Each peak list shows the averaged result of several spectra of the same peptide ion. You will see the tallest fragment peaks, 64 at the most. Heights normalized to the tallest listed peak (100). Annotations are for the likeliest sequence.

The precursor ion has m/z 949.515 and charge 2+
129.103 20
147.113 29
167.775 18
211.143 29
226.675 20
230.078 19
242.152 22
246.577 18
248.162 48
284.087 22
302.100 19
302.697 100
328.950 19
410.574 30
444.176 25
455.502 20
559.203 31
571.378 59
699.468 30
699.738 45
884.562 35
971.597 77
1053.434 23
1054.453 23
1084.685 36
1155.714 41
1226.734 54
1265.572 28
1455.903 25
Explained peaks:
- y1-H2O+, 129.10
- y1+, 147.11
- int. PL, 211.14
- y2+, 248.16
- b3-H2O+, 284.09
- b3+, 302.10
- b5+, 444.18
- b6+, 559.20
- y5+, 571.38
- y8+, 884.56
- y9+, 971.60
- y10+, 1084.69
- y11+, 1155.71
- y12+, 1226.73
Ranking:
- DN[Deamidated]AAADLAAISGQKPLITK: 99%
Calculated monoisotopic mass: 1897.0157 Da | Share of listed intensity explained: 54% | Cleavages seen: 11 of 18 | Species: Escherichia coli

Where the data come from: The sample material stems from Escherichia coli. Fragmentation mode: HCD.